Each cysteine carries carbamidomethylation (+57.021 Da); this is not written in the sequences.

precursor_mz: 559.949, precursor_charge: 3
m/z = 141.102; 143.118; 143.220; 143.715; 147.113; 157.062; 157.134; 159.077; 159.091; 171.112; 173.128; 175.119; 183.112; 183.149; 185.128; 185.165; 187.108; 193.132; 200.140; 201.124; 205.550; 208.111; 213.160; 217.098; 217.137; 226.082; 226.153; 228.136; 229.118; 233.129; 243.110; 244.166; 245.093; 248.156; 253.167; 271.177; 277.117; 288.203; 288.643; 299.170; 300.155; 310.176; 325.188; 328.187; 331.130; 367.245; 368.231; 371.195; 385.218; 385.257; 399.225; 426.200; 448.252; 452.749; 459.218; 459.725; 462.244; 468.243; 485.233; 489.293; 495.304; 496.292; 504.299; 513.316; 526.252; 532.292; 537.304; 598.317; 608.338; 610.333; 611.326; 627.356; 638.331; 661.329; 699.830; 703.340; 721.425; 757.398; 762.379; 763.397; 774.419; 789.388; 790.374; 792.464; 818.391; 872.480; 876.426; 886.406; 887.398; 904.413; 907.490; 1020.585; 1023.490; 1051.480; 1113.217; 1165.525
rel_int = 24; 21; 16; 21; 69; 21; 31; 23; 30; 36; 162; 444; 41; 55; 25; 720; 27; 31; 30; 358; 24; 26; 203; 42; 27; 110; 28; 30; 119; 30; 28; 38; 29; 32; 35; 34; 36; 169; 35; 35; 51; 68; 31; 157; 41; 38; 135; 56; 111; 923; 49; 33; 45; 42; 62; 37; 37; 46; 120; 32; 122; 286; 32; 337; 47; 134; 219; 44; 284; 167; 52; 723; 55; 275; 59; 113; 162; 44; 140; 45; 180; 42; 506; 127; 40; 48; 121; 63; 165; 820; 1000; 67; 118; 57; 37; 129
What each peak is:
175.12  y1
193.13  y3^2+
201.12  a2
229.12  b2
243.11  int(NQ)
271.18  y2-NH3
277.12  int(FE)
288.20  y2
367.25  y3-H2O
368.23  y3-NH3
385.22  b3
385.26  y3
495.30  y4-H2O
496.29  y4-NH3
513.32  y4
526.25  b8^2+
532.29  b4
610.33  y5-NH3
627.36  y5
661.33  b5
757.40  y6-NH3
762.38  a6
774.42  y6
790.37  b6
876.43  a7
886.41  b7-H2O
887.40  b7-NH3
904.41  b7
1023.49  a8
1051.48  b8
1165.53  b9
Peptide candidates: {"DLRFEENFNQPIR": "confident, 99%"}
Modifications: none
Chemical formula: C74H112N22O23
Monoisotopic mass: 1676.8271 Da
Bond coverage: 11 of 12
Protein: Inosine-5'-monophosphate dehydrogenase (guaB, A0A162G7N5)
Position in protein: 137-149
Probable second peptide in the scan: VIDALAGGLYK (2+, m/z 560.32): y1 147.11, b2 213.16, y2 310.18, b3 328.19, b4 399.23, y5 537.30, y6 608.34, y7 721.43, y8 792.46, y9 907.49

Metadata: Sample details: organism: Bdellovibrio bacteriovorus; material: cells; extract: whole cell extract; method: Q Exactive, HCD, 120 min gradient. Peptides were generated by digestion with trypsin. Fragmentation was done with HCD.